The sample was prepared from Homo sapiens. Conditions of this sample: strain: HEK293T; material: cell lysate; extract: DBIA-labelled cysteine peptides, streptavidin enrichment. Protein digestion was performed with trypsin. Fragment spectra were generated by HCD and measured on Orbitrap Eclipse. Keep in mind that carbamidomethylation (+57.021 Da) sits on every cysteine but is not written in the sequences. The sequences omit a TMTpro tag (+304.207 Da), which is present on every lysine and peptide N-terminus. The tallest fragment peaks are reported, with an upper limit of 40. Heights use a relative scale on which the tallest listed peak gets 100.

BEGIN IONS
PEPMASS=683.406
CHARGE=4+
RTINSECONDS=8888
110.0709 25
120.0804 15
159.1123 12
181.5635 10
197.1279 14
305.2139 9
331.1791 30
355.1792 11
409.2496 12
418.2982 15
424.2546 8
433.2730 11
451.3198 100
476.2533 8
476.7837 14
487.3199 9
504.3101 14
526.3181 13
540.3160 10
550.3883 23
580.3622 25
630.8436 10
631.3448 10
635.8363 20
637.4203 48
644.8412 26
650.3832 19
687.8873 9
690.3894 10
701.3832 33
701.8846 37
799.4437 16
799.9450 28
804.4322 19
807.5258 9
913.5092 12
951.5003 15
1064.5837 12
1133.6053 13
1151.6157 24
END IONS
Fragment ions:
- 451.3198: y1 +K
- 550.3883: y2 +V
- 637.4203: y3 +S
- 807.5258: y5 +GI
- 433.2730: b1 +Q
- 504.3101: b2 +A
- 690.3894: b3 +W
- 804.4322: b4 +N
- 951.5003: b5 +F
- 1064.5837: b6 +L
- 1151.6157: b7 +S
- 644.8412: b8^2 +H
- 701.3832: b9^2 +L
- 799.4437: b11^2 +PV
- 1133.6053: b7-H2O
- 635.8363: b8-H2O^2
- 197.1279: PV internal
- 424.2546: PVIN internal
- 110.0709: imm. H
- 120.0804: imm. F
- 305.2139: intact tag
- 701.8846: b9^2 iso1
- 799.9450: b11^2 iso1
Interpretation: QAWNFLSHLPVINVGISVK (99%)
PTMs: only the fixed ones | Formula: C116[13C]14H206N28[15N]4O31 | Matched intensity: 70% | Cleavages seen: 14 of 18 | From protein: Activating signal cointegrator 1 complex subunit 3 (ASCC3, Q8N3C0) | Protein positions: 2025-2043 | Neutral mass: 2729.595 Da